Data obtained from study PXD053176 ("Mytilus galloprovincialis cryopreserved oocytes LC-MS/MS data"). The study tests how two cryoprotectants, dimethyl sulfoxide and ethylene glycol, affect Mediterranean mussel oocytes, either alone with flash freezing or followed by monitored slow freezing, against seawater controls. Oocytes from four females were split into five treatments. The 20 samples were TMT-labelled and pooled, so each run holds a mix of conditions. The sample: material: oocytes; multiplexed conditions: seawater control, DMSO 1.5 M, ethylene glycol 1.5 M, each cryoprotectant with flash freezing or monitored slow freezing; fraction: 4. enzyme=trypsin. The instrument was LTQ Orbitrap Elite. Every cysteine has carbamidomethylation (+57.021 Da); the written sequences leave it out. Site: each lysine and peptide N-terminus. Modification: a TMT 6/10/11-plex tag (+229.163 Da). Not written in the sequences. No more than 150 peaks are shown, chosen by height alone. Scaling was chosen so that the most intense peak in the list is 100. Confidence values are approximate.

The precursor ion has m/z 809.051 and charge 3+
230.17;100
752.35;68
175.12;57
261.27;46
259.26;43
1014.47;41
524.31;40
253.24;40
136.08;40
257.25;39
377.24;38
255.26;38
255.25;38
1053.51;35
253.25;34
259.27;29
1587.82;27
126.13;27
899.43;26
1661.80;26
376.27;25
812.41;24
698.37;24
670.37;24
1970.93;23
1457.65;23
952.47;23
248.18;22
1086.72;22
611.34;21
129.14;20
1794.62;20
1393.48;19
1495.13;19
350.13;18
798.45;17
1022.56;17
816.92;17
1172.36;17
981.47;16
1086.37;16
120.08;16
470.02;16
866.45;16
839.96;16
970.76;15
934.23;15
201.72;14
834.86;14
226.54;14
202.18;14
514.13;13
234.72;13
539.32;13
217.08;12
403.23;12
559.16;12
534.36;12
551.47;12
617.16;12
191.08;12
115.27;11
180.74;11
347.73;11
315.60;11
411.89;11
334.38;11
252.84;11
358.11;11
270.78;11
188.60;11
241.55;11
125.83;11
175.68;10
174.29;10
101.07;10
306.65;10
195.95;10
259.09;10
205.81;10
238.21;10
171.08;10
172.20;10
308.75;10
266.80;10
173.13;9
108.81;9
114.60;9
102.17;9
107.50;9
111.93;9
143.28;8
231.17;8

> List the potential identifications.
1) FFSSNSDTEQTSLGEYVER (confidence 99%)

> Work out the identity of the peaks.
ion	m/z
intact tag	230.17
y6	752.35
y1	175.12
b7	1014.47
b2	524.31
imm Y	136.08
b1	377.24
y9	1053.51
tag reporter	126.13
b6	899.43
b5	812.41
b4	698.37
a4	670.37
y8	952.47
b3	611.34
tag reporter	129.14
internal-GEY	350.13
imm F	120.08
y3	403.23
imm Q	101.07
intact tag M+1	231.17

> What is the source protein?
Heat shock protein 90kDa beta (MGAL_10B072105, A0A8B6BR27), residues 520 to 538.

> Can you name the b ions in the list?
b1, b2, b3, b4, b5, b6 and b7.

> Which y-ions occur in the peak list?
y1, y3, y6, y8 and y9.